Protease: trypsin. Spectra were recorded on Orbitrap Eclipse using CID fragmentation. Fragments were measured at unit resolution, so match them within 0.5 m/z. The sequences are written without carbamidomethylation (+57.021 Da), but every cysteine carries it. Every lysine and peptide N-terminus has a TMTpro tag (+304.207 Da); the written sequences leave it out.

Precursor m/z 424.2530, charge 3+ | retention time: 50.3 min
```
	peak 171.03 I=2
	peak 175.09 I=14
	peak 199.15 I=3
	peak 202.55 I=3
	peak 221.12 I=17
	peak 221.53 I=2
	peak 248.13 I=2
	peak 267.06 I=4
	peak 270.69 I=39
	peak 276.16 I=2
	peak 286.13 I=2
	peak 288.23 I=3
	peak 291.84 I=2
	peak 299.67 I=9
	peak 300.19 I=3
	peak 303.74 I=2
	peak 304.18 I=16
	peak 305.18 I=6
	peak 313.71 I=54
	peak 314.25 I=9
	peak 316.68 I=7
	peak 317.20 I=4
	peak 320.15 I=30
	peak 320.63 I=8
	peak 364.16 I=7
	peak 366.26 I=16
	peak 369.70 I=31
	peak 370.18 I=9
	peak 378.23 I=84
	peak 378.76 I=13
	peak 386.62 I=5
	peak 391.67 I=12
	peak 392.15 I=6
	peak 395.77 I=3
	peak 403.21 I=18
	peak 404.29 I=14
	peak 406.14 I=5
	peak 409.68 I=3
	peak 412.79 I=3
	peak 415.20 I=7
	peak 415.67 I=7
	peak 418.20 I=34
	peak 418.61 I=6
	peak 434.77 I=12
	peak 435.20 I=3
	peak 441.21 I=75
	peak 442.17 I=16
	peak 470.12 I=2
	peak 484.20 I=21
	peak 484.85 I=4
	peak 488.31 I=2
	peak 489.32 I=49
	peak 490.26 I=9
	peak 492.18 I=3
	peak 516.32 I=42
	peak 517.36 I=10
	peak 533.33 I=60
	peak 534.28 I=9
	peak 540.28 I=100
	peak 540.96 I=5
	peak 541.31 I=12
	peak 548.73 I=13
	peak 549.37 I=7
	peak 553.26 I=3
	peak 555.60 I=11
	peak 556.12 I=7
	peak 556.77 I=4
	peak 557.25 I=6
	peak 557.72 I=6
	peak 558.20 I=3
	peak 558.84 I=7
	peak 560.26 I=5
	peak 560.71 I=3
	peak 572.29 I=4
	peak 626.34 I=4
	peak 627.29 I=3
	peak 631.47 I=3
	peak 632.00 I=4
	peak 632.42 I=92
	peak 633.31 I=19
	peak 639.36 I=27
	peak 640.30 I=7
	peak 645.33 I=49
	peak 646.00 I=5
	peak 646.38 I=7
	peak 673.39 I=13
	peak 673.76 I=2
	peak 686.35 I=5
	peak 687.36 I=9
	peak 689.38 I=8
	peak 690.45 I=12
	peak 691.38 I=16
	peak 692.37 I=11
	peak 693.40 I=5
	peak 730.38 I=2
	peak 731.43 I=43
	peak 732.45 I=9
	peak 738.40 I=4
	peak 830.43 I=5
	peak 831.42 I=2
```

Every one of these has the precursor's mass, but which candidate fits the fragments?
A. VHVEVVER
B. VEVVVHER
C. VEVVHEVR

Candidate B.

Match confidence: 0.99
Annotated peaks: 175.09 [y1], 221.12 [y3 2+], 270.69 [y4 2+], 304.18 [y2], 320.15 [y5 2+], 366.26 [b4 2+], 369.70 [y6 2+], 418.20 [p-H2O 3+], 441.21 [y3], 442.17 [y3 isotope], 484.20 [b6 2+], 533.33 [b2], 534.28 [b2 isotope], 540.28 [y4], 548.73 [b7 2+], 632.42 [b3], 633.31 [b3 isotope], 639.36 [y5], 640.30 [y5 isotope], 731.43 [b4], 732.45 [b4 isotope], 738.40 [y6]